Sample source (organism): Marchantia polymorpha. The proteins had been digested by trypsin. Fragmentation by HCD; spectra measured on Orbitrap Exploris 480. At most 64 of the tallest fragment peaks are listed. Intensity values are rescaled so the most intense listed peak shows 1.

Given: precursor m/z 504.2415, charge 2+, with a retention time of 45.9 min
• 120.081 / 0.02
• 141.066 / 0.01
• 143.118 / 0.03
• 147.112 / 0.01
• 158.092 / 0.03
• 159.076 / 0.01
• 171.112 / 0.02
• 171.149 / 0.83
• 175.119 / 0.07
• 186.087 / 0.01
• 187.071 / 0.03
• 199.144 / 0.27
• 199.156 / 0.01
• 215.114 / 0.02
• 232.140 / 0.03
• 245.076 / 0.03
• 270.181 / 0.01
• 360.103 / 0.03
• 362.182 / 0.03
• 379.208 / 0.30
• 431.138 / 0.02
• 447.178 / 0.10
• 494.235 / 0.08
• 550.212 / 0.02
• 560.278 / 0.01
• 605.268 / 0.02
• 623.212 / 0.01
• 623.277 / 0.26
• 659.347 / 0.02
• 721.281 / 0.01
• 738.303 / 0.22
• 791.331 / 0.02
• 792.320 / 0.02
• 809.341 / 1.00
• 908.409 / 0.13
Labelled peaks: 809.341 -> y7, 171.149 -> a2, 379.208 -> y3, 199.144 -> b2, 623.277 -> y5, 738.303 -> y6, 908.409 -> y8, 494.235 -> y4, 175.119 -> y1, 362.182 -> y3-NH3, 187.071 -> internal-AD, 245.076 -> internal-DE, 232.140 -> y2, 360.103 -> internal-DED, 143.118 -> internal-VA-CO, 158.092 -> y1-NH3, 431.138 -> internal-ADED, 120.081 -> immonium F, 215.114 -> y2-NH3, 791.331 -> y7-H2O, 171.112 -> internal-VA, 605.268 -> y5-H2O, 792.320 -> y7-NH3, 270.181 -> b3, 159.076 -> internal-AD-CO, 721.281 -> y6-NH3
Peptide: VVADEDFGR (firm, 99%)
Modified residues: none
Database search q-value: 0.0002
Measured neutral mass: 1006.468 Da
Specificity: one end was not made by the enzyme
Order not fixed by the main ion series: none